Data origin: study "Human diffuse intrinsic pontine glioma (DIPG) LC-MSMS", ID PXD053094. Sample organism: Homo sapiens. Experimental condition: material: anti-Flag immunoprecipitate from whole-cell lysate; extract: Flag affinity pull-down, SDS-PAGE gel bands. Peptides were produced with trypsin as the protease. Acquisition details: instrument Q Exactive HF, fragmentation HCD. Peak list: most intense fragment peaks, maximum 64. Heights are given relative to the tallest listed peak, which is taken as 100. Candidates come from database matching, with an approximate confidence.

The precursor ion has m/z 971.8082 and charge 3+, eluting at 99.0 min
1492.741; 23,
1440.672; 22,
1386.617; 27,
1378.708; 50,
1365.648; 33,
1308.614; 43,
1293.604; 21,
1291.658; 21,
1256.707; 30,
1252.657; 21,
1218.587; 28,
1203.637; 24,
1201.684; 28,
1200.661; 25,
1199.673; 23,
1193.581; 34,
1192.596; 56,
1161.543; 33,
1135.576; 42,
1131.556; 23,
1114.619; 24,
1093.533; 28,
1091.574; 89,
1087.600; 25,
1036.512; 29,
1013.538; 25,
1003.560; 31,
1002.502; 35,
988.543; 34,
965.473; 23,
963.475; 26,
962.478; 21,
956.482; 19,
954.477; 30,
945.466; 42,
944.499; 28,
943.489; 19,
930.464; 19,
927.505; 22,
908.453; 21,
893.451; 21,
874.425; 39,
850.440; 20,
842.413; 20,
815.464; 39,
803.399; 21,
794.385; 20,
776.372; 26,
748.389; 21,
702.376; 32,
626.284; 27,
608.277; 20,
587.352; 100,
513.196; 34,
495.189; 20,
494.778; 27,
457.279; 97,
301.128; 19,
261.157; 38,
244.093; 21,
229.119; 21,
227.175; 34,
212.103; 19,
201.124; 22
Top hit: VH(cam)NESILDQVWNIFSEASNSEPVNK
ID confidence: 20%
Alternative assignments: VHNE(cam)SILDQVWNIFSEASNSEPVNK, 10%
Same sequence; the site is what is uncertain.
Ions assigned (first sequence):
1492.741; 23 "?",
1440.672; 22 "?",
1386.617; 27 "?",
1378.708; 50 "?",
1365.648; 33 "?",
1308.614; 43 "y12",
1293.604; 21 "?",
1291.658; 21 "?",
1256.707; 30 "?",
1252.657; 21 "?",
1218.587; 28 "?",
1203.637; 24 "?",
1201.684; 28 "?",
1200.661; 25 "?",
1199.673; 23 "?",
1193.581; 34 "?",
1192.596; 56 "b10",
1161.543; 33 "y11",
1135.576; 42 "?",
1131.556; 23 "?",
1114.619; 24 "?",
1093.533; 28 "b9",
1091.574; 89 "?",
1087.600; 25 "?",
1036.512; 29 "?",
1013.538; 25 "?",
1003.560; 31 "?",
1002.502; 35 "?",
988.543; 34 "?",
965.473; 23 "b8",
963.475; 26 "?",
962.478; 21 "?",
956.482; 19 "?",
954.477; 30 "?",
945.466; 42 "y9",
944.499; 28 "?",
943.489; 19 "?",
930.464; 19 "?",
927.505; 22 "?",
908.453; 21 "?",
893.451; 21 "?",
874.425; 39 "y8",
850.440; 20 "b7",
842.413; 20 "?",
815.464; 39 "?",
803.399; 21 "b13 2+",
794.385; 20 "?",
776.372; 26 "?",
748.389; 21 "?",
702.376; 32 "?",
626.284; 27 "?",
608.277; 20 "?",
587.352; 100 "?",
513.196; 34 "?",
495.189; 20 "?",
494.778; 27 "?",
457.279; 97 "y4",
301.128; 19 "?",
261.157; 38 "y2",
244.093; 21 "?",
229.119; 21 "?",
227.175; 34 "?",
212.103; 19 "?",
201.124; 22 "?"